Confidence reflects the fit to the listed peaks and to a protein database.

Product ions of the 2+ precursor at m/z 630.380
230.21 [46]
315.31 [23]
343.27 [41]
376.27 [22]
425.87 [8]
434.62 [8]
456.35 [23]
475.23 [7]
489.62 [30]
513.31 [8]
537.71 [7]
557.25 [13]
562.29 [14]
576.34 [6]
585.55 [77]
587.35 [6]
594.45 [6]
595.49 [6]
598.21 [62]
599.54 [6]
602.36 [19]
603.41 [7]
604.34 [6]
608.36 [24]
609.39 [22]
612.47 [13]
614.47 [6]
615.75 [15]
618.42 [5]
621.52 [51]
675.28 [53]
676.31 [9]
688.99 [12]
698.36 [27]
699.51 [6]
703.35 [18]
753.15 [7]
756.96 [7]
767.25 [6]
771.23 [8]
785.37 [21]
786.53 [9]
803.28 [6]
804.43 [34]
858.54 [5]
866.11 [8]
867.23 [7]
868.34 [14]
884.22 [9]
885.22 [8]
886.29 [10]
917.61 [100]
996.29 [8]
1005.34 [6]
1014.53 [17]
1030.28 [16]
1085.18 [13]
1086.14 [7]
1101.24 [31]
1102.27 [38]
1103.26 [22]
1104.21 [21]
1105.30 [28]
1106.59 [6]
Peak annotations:
475.23 → y_4
562.29 → y_5 +S
675.28 → y_6 +L
804.43 → y_7 +E
917.61 → y_8 +L
343.27 → b_1 +[TMT6plex]-I
456.35 → b_2 +L
585.55 → b_3 +E
698.36 → b_4 +L
785.37 → b_5 +S
1014.53 → b_7 +TQ
315.31 → a_1
557.25 → a_3
858.54 → a_6
621.52 → p-H2O 2+
676.31 → y_6 13C
699.51 → b_4 13C
786.53 → b_5 13C
Top candidate: [TMT6plex]-ILELSTQAR
ID confidence: confident
Formula: C52[13C]4H99N14[15N]O17
Matched intensity: 45%
Neutral mass: 1258.745 Da
Order not shown by the fragments: T6-Q7, A8-R9

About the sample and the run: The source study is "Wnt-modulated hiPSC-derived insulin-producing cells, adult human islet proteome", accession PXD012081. The biological source of the sample is Homo sapiens. Cells and islets lysed, FASP digestion, TMT 11-plex labelling, offline basic pH reversed-phase fractionation into 12 fractions; nanoLC (Accucore C18, 2.5 h gradient) on Orbitrap Fusion with multi-notch SPS-MS3 quantification. The sample was digested using trypsin. The spectra come from Orbitrap Fusion, and fragmentation was by CID. MS2 resolution: low (0.5 m/z tolerance).